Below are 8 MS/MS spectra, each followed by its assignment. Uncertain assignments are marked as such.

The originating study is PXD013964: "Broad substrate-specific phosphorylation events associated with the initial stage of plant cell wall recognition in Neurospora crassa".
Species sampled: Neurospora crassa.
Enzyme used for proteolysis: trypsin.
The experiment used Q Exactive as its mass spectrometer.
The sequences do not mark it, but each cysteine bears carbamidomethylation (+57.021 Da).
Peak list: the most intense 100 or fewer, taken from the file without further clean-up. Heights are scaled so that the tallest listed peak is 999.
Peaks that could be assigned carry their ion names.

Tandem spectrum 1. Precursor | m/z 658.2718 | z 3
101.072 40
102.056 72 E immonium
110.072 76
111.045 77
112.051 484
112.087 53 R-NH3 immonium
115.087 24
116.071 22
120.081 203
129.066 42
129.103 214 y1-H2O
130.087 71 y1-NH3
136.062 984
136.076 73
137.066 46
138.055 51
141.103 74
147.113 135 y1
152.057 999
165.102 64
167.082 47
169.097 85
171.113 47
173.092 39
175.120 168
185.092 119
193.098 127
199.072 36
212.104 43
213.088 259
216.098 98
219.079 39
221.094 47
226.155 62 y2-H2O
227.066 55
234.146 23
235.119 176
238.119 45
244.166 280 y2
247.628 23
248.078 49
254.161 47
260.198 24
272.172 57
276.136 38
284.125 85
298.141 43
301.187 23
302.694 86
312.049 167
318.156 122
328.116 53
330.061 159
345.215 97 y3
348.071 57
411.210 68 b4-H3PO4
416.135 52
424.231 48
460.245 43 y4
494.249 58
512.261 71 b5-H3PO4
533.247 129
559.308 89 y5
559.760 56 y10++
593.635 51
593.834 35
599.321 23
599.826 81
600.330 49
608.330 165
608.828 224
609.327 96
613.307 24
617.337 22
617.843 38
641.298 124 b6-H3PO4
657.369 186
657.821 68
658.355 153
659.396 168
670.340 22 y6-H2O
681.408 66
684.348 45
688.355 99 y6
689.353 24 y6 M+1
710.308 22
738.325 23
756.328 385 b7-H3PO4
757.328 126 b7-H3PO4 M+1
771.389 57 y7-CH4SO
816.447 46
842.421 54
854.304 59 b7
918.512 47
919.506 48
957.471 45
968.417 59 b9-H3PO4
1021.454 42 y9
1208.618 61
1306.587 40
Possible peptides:
1. S(ph)RNATEDPDAM(ox)EVDTPK with an M+1 precursor, fairly high, 85%
2. SRNAT(ph)EDPDAM(ox)EVDTPK with an M+1 precursor, very low, 15%
The doubt is over which residue is modified.
Modifications: phosphorylation on S1 and oxidation on M11
Elemental formula: C75H123N22O36PS
Calculated monoisotopic mass: 1970.7929 Da

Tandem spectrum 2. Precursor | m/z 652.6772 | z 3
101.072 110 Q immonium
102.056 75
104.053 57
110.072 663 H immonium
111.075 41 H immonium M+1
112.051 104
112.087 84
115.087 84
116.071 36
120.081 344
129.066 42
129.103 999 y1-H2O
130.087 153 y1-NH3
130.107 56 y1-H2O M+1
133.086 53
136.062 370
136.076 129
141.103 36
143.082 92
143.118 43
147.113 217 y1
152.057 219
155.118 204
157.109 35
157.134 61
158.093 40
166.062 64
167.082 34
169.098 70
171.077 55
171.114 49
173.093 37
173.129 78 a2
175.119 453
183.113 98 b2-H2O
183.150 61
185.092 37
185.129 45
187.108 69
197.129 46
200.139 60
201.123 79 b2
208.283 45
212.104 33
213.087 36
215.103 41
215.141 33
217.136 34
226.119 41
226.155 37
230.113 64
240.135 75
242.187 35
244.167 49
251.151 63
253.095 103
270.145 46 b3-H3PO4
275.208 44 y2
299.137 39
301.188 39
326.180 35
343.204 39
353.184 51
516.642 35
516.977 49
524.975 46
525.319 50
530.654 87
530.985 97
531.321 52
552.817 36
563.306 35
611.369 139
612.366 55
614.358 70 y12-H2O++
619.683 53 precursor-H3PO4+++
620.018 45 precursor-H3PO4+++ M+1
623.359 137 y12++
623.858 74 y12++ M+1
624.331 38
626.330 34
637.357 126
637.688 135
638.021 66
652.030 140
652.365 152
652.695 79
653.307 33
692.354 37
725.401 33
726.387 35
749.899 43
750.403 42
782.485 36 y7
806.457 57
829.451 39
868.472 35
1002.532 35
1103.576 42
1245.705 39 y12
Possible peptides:
1. SIS(ph)TQLPGHTAHGLSLKK with an M+1 precursor, very low, 35%
2. S(ph)ISTQLPGHTAHGLSLKK with an M+1 precursor, very low, 35%
3. SIST(ph)QLPGHTAHGLSLKK with an M+1 precursor, very low, 10%
4. other, very low, 20%
The doubt is over which residue is modified.

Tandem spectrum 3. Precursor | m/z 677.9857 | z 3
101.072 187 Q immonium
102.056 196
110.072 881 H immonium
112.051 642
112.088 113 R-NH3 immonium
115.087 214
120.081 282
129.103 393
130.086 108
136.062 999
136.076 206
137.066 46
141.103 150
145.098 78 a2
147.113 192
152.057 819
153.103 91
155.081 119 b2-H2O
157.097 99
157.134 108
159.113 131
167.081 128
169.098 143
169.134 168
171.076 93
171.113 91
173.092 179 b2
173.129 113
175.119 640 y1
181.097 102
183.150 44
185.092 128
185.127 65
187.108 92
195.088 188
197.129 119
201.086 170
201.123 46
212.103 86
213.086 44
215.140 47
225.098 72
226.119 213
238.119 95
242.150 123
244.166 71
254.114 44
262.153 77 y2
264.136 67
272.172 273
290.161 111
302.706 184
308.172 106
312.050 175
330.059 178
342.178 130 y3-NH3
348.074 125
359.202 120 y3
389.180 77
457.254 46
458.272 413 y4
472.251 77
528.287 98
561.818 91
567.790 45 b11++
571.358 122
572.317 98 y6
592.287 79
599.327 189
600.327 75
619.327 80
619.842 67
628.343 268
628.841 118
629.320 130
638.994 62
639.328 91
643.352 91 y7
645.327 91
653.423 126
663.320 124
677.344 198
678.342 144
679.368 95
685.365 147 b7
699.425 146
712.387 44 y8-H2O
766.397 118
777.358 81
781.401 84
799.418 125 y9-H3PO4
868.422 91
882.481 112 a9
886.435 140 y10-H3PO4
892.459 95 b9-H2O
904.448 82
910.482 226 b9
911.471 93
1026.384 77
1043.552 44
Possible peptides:
1. TASRPTAPQHSS(ph)SAGGVPSR with an M+1 precursor, medium, 80%
2. TASRPTAPQHSSS(ph)AGGVPSR with an M+1 precursor, very low, 15%
3. TASRPTAPQHS(ph)SSAGGVPSR with an M+1 precursor, very low, 5%
The doubt is over which residue is modified.

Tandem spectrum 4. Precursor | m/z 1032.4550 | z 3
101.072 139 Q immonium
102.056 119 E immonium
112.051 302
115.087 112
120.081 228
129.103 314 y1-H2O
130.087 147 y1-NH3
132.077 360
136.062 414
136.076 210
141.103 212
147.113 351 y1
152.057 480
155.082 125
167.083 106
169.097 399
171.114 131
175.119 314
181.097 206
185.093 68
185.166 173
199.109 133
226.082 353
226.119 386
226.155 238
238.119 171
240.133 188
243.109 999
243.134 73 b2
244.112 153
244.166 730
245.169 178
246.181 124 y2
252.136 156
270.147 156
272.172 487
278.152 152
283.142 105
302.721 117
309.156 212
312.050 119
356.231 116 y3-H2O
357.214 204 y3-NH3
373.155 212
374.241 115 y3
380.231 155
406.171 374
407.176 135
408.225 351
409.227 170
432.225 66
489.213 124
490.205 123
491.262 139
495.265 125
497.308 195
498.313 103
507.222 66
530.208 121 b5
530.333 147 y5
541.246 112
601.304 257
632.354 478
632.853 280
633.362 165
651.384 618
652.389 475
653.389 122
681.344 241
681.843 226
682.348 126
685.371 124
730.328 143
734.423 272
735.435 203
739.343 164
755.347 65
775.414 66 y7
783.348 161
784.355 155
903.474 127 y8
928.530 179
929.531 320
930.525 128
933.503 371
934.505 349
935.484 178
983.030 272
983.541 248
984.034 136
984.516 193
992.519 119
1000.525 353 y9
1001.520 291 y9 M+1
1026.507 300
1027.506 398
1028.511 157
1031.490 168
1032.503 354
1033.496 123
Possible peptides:
1. LEDDGPTSAPTPATMGT(ph)PQM(ox)PQMNGVQVK with an M+1 precursor, very low, 35%
2. LEDDGPTSAPT(ph)PATMGTPQM(ox)PQMNGVQVK with an M+1 precursor, very low, 15%
3. LEDDGPTS(ph)APTPATMGTPQM(ox)PQMNGVQVK with an M+1 precursor, very low, 15%
4. LEDDGPTSAPTPAT(ph)MGTPQM(ox)PQMNGVQVK with an M+1 precursor, very low, 10%
5. other, very low, 25%
The doubt is over which residue is modified.

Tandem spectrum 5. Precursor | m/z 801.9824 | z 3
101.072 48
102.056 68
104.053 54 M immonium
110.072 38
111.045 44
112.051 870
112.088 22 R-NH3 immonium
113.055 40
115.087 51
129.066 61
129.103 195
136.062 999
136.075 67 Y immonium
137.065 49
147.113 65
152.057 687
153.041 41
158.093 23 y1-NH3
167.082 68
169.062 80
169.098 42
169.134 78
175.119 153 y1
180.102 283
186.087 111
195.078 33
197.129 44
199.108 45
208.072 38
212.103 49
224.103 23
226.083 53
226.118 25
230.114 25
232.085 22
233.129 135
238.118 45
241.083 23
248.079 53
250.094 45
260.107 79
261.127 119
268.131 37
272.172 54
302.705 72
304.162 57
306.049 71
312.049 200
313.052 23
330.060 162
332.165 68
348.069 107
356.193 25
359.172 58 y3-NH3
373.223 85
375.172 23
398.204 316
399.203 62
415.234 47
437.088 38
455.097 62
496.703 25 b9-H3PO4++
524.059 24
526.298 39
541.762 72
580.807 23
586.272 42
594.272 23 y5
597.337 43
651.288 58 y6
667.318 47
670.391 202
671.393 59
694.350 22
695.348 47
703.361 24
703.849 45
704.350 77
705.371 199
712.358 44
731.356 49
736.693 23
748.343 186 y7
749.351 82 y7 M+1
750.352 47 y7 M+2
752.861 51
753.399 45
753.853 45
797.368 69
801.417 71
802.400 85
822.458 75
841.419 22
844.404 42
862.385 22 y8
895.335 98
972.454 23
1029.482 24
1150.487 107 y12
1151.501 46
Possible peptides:
1. GYRS(ph)AS(ph)PNPYGGSSNPGSMNSR with an M+1 precursor, low, 50%
2. GY(ph)RSAS(ph)PNPYGGSSNPGSMNSR with an M+1 precursor, very low, 30%
3. other, very low, 20%
The doubt is over which residue is modified.

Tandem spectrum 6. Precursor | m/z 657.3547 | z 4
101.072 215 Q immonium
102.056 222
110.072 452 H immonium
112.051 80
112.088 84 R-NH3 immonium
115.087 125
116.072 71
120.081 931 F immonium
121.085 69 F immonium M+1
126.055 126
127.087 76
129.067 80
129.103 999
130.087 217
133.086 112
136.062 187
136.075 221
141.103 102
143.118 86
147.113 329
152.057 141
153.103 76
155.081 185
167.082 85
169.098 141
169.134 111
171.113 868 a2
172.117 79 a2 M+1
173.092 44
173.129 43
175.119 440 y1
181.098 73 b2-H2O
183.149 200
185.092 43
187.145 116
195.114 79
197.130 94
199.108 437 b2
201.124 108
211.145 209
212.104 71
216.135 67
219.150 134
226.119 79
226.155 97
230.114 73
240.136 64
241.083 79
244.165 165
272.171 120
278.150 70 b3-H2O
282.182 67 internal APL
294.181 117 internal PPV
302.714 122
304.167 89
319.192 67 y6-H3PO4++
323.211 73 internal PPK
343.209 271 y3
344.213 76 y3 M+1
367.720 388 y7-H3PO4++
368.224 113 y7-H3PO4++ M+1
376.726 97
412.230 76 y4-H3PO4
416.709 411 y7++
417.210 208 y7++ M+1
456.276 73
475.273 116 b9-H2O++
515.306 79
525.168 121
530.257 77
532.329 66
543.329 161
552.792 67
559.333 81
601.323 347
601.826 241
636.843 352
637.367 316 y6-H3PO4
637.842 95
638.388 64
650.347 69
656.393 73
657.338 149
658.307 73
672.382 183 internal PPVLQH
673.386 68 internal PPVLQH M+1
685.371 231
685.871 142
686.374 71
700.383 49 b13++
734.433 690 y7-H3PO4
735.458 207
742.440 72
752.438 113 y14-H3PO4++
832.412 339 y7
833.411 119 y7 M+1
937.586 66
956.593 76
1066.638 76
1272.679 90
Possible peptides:
1. TPPPVLQHPGLFDAPLIPPKS(ph)PAR with an M+1 precursor, fairly high, 90%
Modifications: phosphorylation on S21
Elemental formula: C120H190N31O33P
Calculated monoisotopic mass: 2624.3880 Da
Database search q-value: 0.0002

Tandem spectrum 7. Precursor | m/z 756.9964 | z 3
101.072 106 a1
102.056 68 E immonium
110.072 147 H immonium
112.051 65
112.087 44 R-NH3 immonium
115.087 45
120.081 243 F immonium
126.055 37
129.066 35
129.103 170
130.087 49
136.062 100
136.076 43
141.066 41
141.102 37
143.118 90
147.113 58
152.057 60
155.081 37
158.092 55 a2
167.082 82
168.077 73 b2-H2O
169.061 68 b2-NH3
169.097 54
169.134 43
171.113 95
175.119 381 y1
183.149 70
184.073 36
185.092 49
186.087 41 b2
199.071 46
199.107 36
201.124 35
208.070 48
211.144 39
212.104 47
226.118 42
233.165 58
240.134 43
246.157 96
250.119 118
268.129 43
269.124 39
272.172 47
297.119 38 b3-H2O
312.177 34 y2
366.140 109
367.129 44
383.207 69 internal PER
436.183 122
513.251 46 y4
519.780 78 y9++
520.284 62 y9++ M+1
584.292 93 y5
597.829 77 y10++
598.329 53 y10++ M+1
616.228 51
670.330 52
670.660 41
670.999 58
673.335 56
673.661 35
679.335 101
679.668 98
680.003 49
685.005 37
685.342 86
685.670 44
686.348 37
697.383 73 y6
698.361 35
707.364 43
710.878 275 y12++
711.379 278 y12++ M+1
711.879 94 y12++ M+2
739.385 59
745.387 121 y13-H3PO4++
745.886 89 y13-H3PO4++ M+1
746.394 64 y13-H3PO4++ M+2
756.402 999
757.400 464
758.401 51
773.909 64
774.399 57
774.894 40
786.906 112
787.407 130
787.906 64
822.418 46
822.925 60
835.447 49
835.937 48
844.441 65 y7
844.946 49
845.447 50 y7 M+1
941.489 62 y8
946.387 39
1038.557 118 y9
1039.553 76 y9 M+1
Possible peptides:
1. QGES(ph)PTS(ph)PERPPFLASNHR with an M+2 precursor, fairly high, 90%
2. QGESPT(ph)S(ph)PERPPFLASNHR with an M+2 precursor, very low, 10%
The doubt is over which residue is modified.
Modifications: phosphorylation on S4 and phosphorylation on S7
Elemental formula: C90H141N29O36P2
Calculated monoisotopic mass: 2265.9569 Da
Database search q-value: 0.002

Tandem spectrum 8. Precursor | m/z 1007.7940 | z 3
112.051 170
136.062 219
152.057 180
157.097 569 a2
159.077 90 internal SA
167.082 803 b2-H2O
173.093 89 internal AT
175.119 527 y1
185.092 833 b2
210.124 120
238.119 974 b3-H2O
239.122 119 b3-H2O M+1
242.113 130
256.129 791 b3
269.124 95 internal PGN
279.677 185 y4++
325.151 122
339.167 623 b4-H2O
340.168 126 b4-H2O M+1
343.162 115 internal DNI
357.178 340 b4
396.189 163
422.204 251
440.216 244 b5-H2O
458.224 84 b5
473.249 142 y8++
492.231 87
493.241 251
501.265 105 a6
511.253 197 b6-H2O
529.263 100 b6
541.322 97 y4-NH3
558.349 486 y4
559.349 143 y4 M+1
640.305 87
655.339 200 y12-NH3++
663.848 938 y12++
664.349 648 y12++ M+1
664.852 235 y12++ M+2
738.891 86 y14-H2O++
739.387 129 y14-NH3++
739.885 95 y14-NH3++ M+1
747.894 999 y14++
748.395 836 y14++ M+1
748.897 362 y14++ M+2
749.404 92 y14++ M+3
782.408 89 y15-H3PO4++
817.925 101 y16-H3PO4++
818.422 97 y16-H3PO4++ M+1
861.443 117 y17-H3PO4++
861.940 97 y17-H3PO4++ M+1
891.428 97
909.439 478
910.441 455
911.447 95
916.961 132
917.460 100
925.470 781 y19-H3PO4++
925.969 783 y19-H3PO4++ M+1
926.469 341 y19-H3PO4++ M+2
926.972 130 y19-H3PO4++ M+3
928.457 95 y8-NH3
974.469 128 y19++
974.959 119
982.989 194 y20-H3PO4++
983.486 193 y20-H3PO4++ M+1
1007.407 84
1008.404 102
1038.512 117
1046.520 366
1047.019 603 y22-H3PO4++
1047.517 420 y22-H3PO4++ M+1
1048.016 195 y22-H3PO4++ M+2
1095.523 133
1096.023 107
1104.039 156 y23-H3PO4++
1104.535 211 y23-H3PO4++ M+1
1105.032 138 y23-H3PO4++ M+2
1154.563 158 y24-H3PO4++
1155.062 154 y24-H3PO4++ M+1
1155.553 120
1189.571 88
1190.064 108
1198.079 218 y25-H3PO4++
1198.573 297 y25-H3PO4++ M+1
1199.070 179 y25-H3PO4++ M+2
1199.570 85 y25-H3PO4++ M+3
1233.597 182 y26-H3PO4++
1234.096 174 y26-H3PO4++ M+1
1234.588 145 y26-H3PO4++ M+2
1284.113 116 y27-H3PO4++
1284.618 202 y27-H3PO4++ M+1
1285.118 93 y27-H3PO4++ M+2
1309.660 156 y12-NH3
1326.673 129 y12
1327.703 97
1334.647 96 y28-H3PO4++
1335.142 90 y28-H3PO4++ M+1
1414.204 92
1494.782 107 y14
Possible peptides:
1. PSATTASTNGAN(deam)GASAS(ph)PAPGNLSANDNIRR, low, 60%
2. PSATTASTN(deam)GANGASAS(ph)PAPGNLSANDNIRR, very low, 30%